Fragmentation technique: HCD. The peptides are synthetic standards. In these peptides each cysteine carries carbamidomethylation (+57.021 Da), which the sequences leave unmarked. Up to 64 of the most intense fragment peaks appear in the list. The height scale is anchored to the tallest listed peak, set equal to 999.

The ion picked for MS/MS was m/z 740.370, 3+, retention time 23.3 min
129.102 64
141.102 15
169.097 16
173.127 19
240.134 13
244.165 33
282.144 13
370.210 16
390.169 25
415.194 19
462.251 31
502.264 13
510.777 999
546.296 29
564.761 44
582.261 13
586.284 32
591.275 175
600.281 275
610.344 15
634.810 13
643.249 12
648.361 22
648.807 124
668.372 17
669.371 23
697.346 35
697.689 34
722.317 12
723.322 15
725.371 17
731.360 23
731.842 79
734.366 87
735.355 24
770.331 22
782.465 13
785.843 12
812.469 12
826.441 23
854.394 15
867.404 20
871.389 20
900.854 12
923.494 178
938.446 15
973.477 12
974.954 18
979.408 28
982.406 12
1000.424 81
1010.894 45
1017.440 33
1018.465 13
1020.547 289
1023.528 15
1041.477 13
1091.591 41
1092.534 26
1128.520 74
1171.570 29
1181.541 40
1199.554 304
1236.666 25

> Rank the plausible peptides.
EERPEETEKAPPSPEQLPR [0.99]

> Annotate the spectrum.
  510.78 y9 2+
  1199.55 b10
  1020.55 y9
  600.28 b10 2+
  923.49 y8
  591.28 b10-H2O 2+
  648.81 b11 2+
  734.37 precursor-H2O 3+
  1000.42 b8
  731.84 b13-H2O 2+
  1128.52 b9
  564.76 b9 2+
  1091.59 y10
  1181.54 b10-H2O
  462.25 y8 2+
  546.30 y10 2+
  826.44 y7
  770.33 b6
  415.19 b3
  169.10 int. AP
  370.21 y6 2+
  610.34 y11 2+
  141.10 int. AP-CO
  502.26 y9-NH3 2+
  282.14 int. PPS
  982.41 b8-H2O

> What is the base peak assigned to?
It is y9 2+ at m/z 510.777: the last 9 residues (PPSPEQLPR), charge 2+.

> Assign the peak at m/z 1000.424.
The peak at m/z 1000.424 is b8: the first 8 residues (EERPEETE), charge 1+.

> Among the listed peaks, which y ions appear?
y6, y7, y8, y9, y10 and y11.

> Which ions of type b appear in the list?
b3, b6, b8, b9, b10 and b11.